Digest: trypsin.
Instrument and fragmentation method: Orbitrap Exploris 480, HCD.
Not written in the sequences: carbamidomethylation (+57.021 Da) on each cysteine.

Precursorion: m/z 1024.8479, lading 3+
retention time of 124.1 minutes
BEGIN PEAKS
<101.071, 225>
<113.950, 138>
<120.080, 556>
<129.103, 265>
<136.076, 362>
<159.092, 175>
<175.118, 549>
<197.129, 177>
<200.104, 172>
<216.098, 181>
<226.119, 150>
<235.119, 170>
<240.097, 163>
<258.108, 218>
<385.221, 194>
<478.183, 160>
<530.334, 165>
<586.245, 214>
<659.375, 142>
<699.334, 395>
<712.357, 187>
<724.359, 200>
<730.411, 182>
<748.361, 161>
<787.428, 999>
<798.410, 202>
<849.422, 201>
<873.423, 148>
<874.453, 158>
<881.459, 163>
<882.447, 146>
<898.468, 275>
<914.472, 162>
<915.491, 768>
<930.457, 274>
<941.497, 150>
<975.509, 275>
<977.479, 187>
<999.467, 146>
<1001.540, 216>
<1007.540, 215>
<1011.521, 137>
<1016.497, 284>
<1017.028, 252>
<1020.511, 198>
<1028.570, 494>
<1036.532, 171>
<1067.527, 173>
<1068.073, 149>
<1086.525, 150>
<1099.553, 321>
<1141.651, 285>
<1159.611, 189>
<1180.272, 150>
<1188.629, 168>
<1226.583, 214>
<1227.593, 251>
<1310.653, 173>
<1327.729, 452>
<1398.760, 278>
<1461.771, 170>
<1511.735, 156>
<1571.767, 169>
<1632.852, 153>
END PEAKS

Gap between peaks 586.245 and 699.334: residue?
The gap amounts to 113.089; the matching residue is leucine or isoleucine (L/I) at residue mass 113.084.

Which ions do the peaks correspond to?
101.071 [imm Q], 120.080 [imm F], 175.118 [y1], 200.104 [b2], 240.097 [QE-H2O internal], 258.108 [QE internal], 385.221 [y7-H2O++], 530.334 [y4], 586.245 [b5], 659.375 [y5], 699.334 [b6], 730.411 [y6], 787.428 [y7], 898.468 [y8-NH3], 915.491 [y8], 1028.570 [y9], 1141.651 [y10], 1226.583 [b12], 1227.593 [b12 M+1], 1327.729 [y12], 1398.760 [y13], 1632.852 [y15]

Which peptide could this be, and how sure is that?
AQQEEIGDGANLTISFAGELLQGAEELIR
P(correct): 0.90